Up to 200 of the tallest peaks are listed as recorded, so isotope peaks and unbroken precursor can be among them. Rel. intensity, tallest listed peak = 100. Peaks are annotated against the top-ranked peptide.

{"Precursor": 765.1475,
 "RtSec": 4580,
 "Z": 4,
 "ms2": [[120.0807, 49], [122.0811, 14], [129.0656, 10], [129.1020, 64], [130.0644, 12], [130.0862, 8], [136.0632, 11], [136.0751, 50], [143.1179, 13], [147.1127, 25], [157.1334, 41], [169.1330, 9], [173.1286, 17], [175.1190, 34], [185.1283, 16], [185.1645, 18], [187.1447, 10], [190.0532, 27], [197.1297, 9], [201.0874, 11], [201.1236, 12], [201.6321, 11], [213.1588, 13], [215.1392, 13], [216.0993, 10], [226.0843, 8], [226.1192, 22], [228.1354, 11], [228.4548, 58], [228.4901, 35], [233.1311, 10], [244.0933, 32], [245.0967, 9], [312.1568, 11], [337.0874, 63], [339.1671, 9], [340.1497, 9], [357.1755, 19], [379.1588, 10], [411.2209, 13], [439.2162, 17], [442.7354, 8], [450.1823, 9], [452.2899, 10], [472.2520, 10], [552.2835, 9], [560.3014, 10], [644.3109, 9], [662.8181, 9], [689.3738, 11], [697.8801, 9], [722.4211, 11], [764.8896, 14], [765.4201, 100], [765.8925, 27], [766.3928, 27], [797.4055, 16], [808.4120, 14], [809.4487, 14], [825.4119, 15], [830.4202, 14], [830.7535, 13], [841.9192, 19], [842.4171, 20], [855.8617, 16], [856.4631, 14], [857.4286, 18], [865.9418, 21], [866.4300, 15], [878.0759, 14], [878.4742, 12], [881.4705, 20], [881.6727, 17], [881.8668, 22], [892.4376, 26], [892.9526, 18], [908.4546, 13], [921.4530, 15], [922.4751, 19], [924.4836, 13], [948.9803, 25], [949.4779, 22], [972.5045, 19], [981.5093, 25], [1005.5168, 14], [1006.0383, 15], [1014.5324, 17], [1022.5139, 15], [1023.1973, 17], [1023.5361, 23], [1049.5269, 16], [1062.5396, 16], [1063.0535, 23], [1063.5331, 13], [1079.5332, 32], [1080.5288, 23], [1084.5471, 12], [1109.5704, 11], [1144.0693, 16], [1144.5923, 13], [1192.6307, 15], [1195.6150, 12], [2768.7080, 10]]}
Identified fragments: imm. Y (136.0751), y1 (175.1190), a2 (216.0993), b2-H2O (226.0843), b2 (244.0933), b2 M+1 (245.0967), b3-H2O (339.1671), b3-NH3 (340.1497), b3 (357.1755), int(TYN) (379.1588), b4-NH3 (439.2162), y6 (722.4211), y7 (809.4487), y22^3 (830.4202), y22^3 M+1 (830.7535), y15^2 (841.9192), y15^2 M+1 (842.4171), y16^2 (892.4376), y8 (924.4836), y17^2 (948.9803), y17^2 M+1 (949.4779), y9 (981.5093), y18^2 (1005.5168), y19^2 (1062.5396), y20^2 (1144.0693), b10-NH3 (1144.5923), y11-H2O (1192.6307)
Interpretation: QDIVLTTYNILTHDYGTKGDSPLHSIR
How sure: 99%
Runners-up: -
Modified residues: none
Chemical formula: C135H213N37O44
Mass error: +1.4 ppm
Intensity explained: 25%
Backbone bonds with an ion: 14 of 26
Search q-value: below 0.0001
From protein: Helicase-like transcription factor (HLTF, Q14527)
Precursor neutral mass: 3056.561 Da
Order taken from the database: Q1-D2, V4-L5, H13-K18, P22-I26

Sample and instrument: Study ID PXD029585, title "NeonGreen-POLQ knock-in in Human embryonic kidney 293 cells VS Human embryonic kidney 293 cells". The sample material stems from Homo sapiens. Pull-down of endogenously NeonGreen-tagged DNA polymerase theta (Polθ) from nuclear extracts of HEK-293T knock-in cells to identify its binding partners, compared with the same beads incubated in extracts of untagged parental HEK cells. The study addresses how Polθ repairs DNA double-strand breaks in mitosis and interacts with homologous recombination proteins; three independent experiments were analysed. Experimental condition: strain: HEK-293T; material: nuclear extract; extract: mNeonGreen-Trap immunoprecipitation. The protein sample was treated with trypsin for digestion. Acquisition details: instrument Orbitrap Exploris 480, fragmentation HCD.